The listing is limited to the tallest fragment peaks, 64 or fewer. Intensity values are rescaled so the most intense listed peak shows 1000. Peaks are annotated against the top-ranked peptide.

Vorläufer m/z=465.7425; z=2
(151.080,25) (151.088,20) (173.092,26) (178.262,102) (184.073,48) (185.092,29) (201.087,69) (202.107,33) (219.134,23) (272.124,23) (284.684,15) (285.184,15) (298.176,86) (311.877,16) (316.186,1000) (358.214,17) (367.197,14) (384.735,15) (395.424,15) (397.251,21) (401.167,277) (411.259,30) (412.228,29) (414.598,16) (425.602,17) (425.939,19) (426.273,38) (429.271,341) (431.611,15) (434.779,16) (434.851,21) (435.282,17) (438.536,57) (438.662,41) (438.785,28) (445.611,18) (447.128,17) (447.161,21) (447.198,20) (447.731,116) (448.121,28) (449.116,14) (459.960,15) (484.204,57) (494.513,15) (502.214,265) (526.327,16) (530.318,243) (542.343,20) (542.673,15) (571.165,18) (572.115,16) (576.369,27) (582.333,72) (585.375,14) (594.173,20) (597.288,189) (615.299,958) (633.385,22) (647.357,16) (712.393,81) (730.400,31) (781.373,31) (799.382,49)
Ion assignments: a(2) (173.092), int(PS) (185.092), b(2) (201.087), y(2) (219.134), b(3) (272.124), y(3)-18 (298.176), y(3) (316.186), b(4) (401.167), y(4)-18 (411.259), y(4) (429.271), b(5)-18 (484.204), b(5) (502.214), y(5) (530.318), b(6)-18 (597.288), b(6) (615.299), y(7)-18 (712.393), y(7) (730.400), b(8)-18 (781.373), b(8) (799.382)
Candidate sequences: {"AEAETLPSL": 0.99}
Molecular formula: C40H67N9O16; Theoretical neutral mass: 929.4706 Da; Bond coverage: 7 of 8; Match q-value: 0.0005; Source protein: Bifunctional 3'-phosphoadenosine 5'-phosphosulfate synthase 2 (PAPSS2, O95340); Organism: Homo sapiens; Order not shown by the fragments: A1-E2

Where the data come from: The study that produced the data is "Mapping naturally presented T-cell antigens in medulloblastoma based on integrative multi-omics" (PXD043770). Taxon: Homo sapiens. These are peptides measured without any protease digest. The instrument was Orbitrap Fusion Lumos, and the fragmentation method was CID.